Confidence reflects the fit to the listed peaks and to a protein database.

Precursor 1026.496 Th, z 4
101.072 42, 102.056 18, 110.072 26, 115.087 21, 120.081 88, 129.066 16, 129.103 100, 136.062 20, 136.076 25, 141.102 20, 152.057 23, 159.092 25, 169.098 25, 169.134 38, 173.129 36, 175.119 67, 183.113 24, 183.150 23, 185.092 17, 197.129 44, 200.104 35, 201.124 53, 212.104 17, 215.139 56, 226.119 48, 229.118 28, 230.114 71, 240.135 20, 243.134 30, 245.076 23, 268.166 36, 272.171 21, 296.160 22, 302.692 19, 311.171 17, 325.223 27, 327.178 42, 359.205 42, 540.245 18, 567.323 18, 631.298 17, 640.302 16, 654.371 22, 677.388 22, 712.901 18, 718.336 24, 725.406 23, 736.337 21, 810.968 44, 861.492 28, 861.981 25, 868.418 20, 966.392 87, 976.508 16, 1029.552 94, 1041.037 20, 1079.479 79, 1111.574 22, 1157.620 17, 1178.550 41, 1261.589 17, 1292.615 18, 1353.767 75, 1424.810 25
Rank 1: RTS[Phospho]PTIDDIVTQLEDEEEDDTPVAPVKPVFNNVPSR, 0.75 / RT[Phospho]SPTIDDIVTQLEDEEEDDTPVAPVKPVFNNVPSR, 0.15
Source protein: ATP-dependent RNA helicase dbp-8 (dbp-8, Q7RYZ7) | Position in protein: 122-157 | Organism: Neurospora crassa | Measured neutral mass: 4101.955 Da
Labelled peaks under the best match:
m/z 175.119: y1
m/z 359.205: y3
m/z 1029.552: y9
m/z 1353.767: y12
m/z 677.388: y12^2
m/z 1424.810: y13
m/z 712.901: y13^2
m/z 810.968: y15^2
m/z 861.492: y16^2
m/z 976.508: y18^2
m/z 1041.037: y19^2
m/z 736.337: b6
m/z 966.392: b8
m/z 1079.479: b9
m/z 540.245: b9^2
m/z 1178.550: b10
m/z 640.302: b11^2
m/z 327.178: b3-98
m/z 718.336: b6-18
m/z 868.418: b8-98
m/z 1261.589: b11-18
m/z 631.298: b11-18^2
m/z 141.102: int AP-28
m/z 169.098: int AP
m/z 169.134: int PV-28
m/z 173.129: int VT-28
m/z 183.113: int VT-18
m/z 185.092: int PS
m/z 197.129: int PV
m/z 201.124: int VT
m/z 212.104: int TQ-18
m/z 215.139: int TI
m/z 229.118: int ID
m/z 230.114: int TQ
m/z 243.134: int LE
m/z 245.076: int ED
m/z 268.166: int PVA
m/z 311.171: int NVP
m/z 325.223: int PVK
m/z 101.072: immonium Q
m/z 102.056: immonium E
m/z 120.081: immonium F

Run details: Sample: Neurospora crassa. Sample details: strain: FGSC 2489; genotype: wild type; medium: Vogel's salts, pre-grown on 2% sucrose; treatment: D-glucose; dose: 2 mM; time: 2 minute; extract: IMAC phosphopeptide enrichment. Protein digestion was performed with trypsin. Source instrument: Q Exactive.